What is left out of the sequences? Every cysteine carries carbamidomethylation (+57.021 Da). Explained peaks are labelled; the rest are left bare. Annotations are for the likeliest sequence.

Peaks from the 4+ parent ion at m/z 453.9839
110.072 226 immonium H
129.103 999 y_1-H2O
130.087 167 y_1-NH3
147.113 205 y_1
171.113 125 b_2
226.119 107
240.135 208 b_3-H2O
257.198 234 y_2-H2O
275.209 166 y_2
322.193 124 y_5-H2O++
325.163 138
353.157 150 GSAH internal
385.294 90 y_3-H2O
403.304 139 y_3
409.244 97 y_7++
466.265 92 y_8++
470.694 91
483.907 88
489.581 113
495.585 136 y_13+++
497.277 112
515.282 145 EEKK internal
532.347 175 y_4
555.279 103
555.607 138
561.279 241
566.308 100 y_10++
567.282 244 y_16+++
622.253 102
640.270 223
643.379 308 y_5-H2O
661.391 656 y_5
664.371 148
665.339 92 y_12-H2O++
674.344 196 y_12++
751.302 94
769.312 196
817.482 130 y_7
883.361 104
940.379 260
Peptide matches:
#1 LGSAHSEAENGVEEKKK 99%
Modified residues: none
Formula: C75H125N23O29
Theoretical neutral mass: 1811.9014 Da
Cleavages seen: 12 of 16
Protein's organism: Homo sapiens
Order not shown by the fragments: S3-A4, S6-E7, A8-E9, G11-V12

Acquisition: Source organism: Homo sapiens. The proteins were cleaved with trypsin. Fragmentation technique: HCD.